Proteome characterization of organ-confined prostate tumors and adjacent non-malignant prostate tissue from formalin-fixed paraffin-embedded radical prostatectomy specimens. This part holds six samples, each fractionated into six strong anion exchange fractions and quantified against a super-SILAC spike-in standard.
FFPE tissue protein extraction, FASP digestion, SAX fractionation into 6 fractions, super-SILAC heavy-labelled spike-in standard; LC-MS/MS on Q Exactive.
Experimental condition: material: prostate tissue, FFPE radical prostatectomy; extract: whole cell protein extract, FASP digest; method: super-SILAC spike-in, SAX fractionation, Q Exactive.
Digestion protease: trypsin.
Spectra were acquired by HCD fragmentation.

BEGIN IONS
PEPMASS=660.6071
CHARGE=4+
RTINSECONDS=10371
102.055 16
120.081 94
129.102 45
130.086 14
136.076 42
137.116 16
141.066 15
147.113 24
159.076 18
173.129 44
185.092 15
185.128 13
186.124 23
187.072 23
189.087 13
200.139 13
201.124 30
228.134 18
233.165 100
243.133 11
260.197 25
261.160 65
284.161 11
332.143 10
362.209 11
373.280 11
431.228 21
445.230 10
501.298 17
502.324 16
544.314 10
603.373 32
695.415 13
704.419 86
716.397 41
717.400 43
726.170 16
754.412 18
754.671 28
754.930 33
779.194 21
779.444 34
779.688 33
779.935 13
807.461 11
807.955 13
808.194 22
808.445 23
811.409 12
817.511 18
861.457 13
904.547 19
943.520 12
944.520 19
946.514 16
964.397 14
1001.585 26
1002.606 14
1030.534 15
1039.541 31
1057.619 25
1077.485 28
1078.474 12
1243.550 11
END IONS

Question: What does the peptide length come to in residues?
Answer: Residues: 23.

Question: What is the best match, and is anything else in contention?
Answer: IFTSIGEDYDERVLPSITTEILK
Posterior probability: 99%
Alternative assignments: none close

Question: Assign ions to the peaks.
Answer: 233.165 is a2; 120.081 is imm F; 704.419 is y6; 261.160 is b2; 129.102 is y1-18; 173.129 is SI-28 internal; 136.076 is imm Y; 603.373 is y5; 1039.541 is y18^2; 201.124 is SI internal; 1001.585 is y9; 260.197 is y2; 147.113 is y1; 187.072 is GE internal; 431.228 is b4-18; 904.547 is y8; 159.076 is GE-28 internal; 817.511 is y7; 501.298 is y9^2; 946.514 is y16^2; 102.055 is imm E; 502.324 is y4; 185.092 is PS internal; 1030.534 is y18-18^2; 130.086 is y1-17; 189.087 is TS internal; 807.461 is y14^2; 373.280 is y3; 362.209 is b3; 243.133 is EI internal; 445.230 is ITTE internal; 544.314 is b5-18; 332.143 is TTE internal

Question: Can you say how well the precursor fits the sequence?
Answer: That is an error of +9.5 ppm, since the calculated m/z is 660.6008.

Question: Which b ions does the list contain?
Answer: b2 and b3.

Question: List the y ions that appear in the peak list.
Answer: y1, y2, y3, y4, y5, y6, y7, y8, y9, y14, y16 and y18.

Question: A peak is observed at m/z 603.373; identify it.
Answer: Identity of m/z 603.373: y5 - the last 5 residues (TEILK), charge 1+.